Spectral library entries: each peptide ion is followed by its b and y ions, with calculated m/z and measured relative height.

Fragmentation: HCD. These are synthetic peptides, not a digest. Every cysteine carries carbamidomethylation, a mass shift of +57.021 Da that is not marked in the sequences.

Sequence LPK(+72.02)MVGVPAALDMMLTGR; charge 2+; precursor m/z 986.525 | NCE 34
m=175.119;h=5 [y1]
m=211.144;h=4 [b2]
m=232.140;h=1 [y2]
m=333.188;h=3 [y3]
m=411.260;h=34 [b3]
m=446.272;h=2 [y4]
m=542.301;h=14 [b4]
m=577.313;h=1 [y5]
m=641.369;h=6 [b5]
m=698.391;h=7 [b6]
m=708.353;h=20 [y6]
m=797.459;h=3 [b7]
m=823.380;h=2 [y7]
m=936.464;h=3 [y8]
m=1007.501;h=3 [y9]
m=1078.538;h=3 [y10]
m=1175.591;h=100 [y11]
m=1274.660;h=7 [y12]
m=1331.681;h=42 [y13]
m=1430.749;h=20 [y14]
m=1561.790;h=14 [y15]
m=1761.906;h=3 [y16]

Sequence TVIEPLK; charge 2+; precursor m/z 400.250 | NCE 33
m=147.113;h=33 [y1]
m=201.123;h=3 [b2]
m=243.650;h=2 [y4(2+)]
m=260.197;h=77 [y2]
m=300.192;h=2 [y5(2+)]
m=314.207;h=23 [b3]
m=357.250;h=1 [y3]
m=486.292;h=100 [y4]
m=540.303;h=6 [b5]

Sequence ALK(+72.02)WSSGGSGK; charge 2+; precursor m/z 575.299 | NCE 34
m=147.113;h=14 [y1]
m=185.128;h=15 [b2]
m=204.134;h=10 [y2]
m=291.166;h=7 [y3]
m=348.188;h=8 [y4]
m=385.245;h=40 [b3]
m=405.209;h=16 [y5]
m=483.238;h=18 [y9(2+)]
m=492.241;h=26 [y6]
m=571.324;h=3 [b4]
m=579.273;h=85 [y7]
m=765.353;h=100 [y8]
m=965.469;h=43 [y9]

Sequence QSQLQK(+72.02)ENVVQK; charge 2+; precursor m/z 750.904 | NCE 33
m=147.113;h=61 [y1]
m=216.098;h=40 [b2]
m=275.171;h=69 [y2]
m=344.156;h=23 [b3]
m=374.240;h=67 [y3]
m=473.308;h=22 [y4]
m=585.299;h=27 [b5]
m=587.351;h=44 [y5]
m=716.394;h=56 [y6]
m=916.510;h=100 [y7]
m=1044.568;h=60 [y8]
m=1157.652;h=54 [y9]

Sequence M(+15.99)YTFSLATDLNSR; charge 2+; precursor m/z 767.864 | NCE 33
m=175.119;h=21 [y1]
m=262.151;h=5 [y2]
m=311.106;h=80 [b2]
m=376.194;h=9 [y3]
m=412.154;h=30 [b3]
m=489.278;h=50 [y4]
m=559.222;h=2 [b4]
m=604.305;h=19 [y5]
m=705.353;h=41 [y6]
m=759.338;h=5 [b6]
m=776.390;h=88 [y7]
m=889.474;h=50 [y8]
m=976.506;h=100 [y9]
m=1123.574;h=92 [y10]
m=1224.622;h=79 [y11]
m=1387.685;h=9 [y12]